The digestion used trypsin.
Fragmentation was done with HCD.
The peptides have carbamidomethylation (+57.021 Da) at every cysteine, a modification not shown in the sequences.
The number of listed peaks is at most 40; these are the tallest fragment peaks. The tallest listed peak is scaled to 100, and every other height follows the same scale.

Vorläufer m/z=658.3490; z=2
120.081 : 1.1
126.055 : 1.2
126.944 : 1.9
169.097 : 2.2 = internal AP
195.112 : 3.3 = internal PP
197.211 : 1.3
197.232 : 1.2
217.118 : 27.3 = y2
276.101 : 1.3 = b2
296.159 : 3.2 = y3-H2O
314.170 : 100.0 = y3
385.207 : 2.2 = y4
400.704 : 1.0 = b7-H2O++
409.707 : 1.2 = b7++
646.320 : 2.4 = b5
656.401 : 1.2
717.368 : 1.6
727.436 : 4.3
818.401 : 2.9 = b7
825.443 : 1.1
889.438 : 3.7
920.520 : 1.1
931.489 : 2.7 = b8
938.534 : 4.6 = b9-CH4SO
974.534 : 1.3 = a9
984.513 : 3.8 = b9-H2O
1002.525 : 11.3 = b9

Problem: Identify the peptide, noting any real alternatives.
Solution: M[Oxidation]QKEITALAPPT
Reliability: 0.99

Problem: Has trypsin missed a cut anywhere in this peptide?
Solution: The chain stayed uncut after K3, which makes 1.

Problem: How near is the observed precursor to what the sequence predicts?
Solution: The theoretical m/z is 658.3499, which gives an error of -1.4 ppm.